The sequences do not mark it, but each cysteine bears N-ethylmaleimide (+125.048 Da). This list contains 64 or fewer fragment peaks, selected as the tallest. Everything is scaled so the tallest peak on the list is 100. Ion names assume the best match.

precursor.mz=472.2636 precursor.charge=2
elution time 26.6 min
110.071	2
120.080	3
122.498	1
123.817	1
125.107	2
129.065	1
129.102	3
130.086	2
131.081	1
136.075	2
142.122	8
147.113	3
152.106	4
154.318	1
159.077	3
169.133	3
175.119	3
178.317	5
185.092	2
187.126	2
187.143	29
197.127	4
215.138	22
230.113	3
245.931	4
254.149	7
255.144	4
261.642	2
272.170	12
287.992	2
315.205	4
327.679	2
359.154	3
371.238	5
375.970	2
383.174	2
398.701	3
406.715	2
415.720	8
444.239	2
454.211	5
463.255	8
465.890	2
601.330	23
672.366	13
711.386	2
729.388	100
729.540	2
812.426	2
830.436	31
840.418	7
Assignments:
mz,ion
175.119,y1 +R
272.170,y2 +P
371.238,y3 +V
601.330,y5 +ET
729.388,y7 +GA
830.436,y8 +T
415.720,y8²⁺
215.138,b2 +LT
255.144,y2-NH3
327.679,y6-H2O²⁺
711.386,y7-H2O
812.426,y8-H2O
406.715,y8-H2O²⁺
197.127,b2-H2O
254.149,b3-H2O
187.143,a2
463.255,p-H2O²⁺
129.065,int GA
131.081,int TG-CO
159.077,int TG
230.113,int TGA
359.154,int TGAE
Proposed sequence: LTGAETVPR 99%
Modifications: none
Formula: C40H70N12O14
Error: -0.8 ppm
Explained intensity: 74%
Bond coverage: 6 of 8
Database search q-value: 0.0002
Source protein: Alkaline-phosphatase-like, core domain-containing protein (FGENESH: predicted gene_6.140, A0A0K3CFL9)
Organism: Rhodotorula toruloides
Stretches of unproven order: G3-A4, E5-T6

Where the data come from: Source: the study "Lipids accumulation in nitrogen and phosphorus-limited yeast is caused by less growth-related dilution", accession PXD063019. Species listed for the study: Yarrowia lipolytica and Rhodotorula toruloides. The sample: strain: IFO0880; material: cells; method: label-free data-dependent acquisition, Orbitrap Fusion Lumos. The enzyme used for digestion was trypsin. The spectra were recorded with HCD fragmentation.